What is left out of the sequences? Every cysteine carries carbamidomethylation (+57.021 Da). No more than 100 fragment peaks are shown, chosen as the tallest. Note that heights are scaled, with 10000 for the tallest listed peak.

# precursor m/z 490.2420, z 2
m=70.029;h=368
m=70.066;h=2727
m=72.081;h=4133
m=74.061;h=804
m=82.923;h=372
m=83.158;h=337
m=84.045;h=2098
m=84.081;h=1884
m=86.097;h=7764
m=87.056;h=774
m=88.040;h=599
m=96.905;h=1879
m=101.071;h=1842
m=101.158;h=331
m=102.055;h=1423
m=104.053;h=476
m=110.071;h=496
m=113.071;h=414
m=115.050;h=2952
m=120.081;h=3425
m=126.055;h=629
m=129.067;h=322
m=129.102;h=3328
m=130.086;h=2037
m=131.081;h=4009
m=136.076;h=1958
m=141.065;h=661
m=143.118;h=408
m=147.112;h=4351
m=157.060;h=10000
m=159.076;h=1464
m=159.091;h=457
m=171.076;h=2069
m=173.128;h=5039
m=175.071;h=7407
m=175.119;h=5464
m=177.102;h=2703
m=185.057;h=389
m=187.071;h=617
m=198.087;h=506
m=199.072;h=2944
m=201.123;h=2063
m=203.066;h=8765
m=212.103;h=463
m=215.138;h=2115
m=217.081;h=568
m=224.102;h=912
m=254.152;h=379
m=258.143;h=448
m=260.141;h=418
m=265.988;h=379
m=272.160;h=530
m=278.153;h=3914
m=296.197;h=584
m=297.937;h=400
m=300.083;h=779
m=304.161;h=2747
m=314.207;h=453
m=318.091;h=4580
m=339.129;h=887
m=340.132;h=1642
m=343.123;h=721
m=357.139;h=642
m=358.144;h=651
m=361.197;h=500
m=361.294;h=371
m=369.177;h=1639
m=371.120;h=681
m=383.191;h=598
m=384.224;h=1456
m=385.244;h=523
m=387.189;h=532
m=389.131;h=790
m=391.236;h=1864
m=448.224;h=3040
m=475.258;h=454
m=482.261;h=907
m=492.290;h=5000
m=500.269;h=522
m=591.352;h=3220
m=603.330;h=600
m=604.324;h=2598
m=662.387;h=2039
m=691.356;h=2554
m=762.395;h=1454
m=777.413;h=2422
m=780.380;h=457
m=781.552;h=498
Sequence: SDDAVTLMK, 99%
PTMs: none | Formula: C40H70N10O16S | Monoisotopic mass: 978.4692 Da | Mass error: +0.3 ppm | Intensity explained: 44% | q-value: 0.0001 | Observed mass: 978.469 Da
Assigned peaks: 72.081 (imm. V); 74.061 (imm. T); 84.081 (imm. K-NH3); 86.097 (imm. L/I); 88.040 (imm. D); 104.053 (imm. M); 129.102 (y1-H2O); 130.086 (y1-NH3); 147.112 (y1); 175.071 (a2); 185.057 (b2-H2O); 203.066 (b2); 260.141 (y2-H2O); 272.160 (int AVT); 278.153 (y2); 296.197 (int VTL-H2O); 300.083 (b3-H2O); 314.207 (int VTL); 318.091 (b3); 371.120 (b4-H2O); 385.244 (int AVTL); 387.189 (int DAVT); 389.131 (b4); 391.236 (y3); 475.258 (y4-NH3); 492.290 (y4); 591.352 (y5); 662.387 (y6); 777.413 (y7)

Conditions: Cell pellets lysed in SDT buffer with bead beating and heating; FASP tryptic digestion; nanoLC on 50 cm PepMap C18 column, 260 min gradient, Q Exactive Plus Orbitrap; 13C/12C of peptides by Calis-p. Sample conditions: organism: cyanobacterial consortium (Candidatus Phormidium alkaliphilum with heterotrophic bacteria); material: cell pellet; treatment: 13C-bicarbonate (2% 13C); setting: stirred photobioreactor, 16:8 h light:dark. Digestion was done with trypsin. The technique used to fragment the peptides was HCD.